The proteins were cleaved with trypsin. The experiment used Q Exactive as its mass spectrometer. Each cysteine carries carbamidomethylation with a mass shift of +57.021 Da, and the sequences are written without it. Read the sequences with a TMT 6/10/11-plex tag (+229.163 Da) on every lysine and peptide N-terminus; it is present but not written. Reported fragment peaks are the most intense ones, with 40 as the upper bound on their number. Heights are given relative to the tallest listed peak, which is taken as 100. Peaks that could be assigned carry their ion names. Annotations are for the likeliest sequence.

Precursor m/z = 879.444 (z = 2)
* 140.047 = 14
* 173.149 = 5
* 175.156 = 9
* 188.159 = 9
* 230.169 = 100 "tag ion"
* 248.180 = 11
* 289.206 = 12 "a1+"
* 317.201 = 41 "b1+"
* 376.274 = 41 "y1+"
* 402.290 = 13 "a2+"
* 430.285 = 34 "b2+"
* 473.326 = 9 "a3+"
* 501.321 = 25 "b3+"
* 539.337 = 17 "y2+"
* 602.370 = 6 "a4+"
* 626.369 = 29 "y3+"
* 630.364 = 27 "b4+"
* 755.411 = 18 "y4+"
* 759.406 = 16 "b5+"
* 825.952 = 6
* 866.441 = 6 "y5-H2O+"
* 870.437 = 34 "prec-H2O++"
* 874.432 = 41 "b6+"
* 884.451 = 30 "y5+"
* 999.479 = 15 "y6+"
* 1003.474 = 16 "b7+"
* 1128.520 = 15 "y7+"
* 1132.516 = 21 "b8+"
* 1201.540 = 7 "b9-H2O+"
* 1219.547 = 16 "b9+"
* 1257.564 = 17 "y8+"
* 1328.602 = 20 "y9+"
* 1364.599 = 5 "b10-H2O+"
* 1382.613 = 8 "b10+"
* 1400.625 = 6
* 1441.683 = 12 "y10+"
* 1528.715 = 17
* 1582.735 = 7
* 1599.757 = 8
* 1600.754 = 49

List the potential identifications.
SLAEEDEESYK 99%

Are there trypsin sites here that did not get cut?
None were missed.

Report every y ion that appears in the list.
y1, y2, y3, y4, y5, y6, y7, y8, y9 and y10.

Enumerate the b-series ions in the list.
b1, b2, b3, b4, b5, b6, b7, b8, b9 and b10.

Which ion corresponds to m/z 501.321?
m/z: 501.321 | Ion: b3+ | Description: the first 3 residues (SLA), charge 1+